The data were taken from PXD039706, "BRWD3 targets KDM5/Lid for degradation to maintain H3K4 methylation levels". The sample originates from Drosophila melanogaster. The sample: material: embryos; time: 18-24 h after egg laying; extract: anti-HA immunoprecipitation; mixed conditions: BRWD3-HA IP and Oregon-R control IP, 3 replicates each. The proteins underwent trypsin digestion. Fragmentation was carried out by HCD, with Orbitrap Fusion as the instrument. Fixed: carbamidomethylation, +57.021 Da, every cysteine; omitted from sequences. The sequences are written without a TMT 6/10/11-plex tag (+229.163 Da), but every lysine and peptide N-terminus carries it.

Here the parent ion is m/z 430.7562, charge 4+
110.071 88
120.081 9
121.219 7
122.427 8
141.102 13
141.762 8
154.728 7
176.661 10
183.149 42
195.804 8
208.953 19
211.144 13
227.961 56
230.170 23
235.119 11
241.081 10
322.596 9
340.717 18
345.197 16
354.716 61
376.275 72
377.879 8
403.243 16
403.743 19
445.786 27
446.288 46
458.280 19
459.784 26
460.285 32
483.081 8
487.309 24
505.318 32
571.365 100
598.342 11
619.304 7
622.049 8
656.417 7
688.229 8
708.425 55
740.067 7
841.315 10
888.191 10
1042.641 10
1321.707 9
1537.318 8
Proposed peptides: {"DLLHPLPAEEK": 0.99}
Modifications: only the fixed ones
Monoisotopic mass: 1718.9973 Da
Mass error: -0.9 ppm
Cleavages seen: 8 of 10
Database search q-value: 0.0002
Source protein: 40S ribosomal protein S27 (RpS27, Q9VBU9)
Fragment annotation: [(110.071, "H immonium"), (183.149, "PL-CO internal"), (211.144, "PL internal"), (230.170, "cleaved tag"), (235.119, "HP internal"), (345.197, "b1+"), (354.716, "b4++"), (376.275, "y1+"), (403.243, "b5++"), (458.280, "b2+"), (459.784, "b6++"), (487.309, "y2-H2O+"), (505.318, "y2+"), (571.365, "b3+"), (708.425, "b4+")]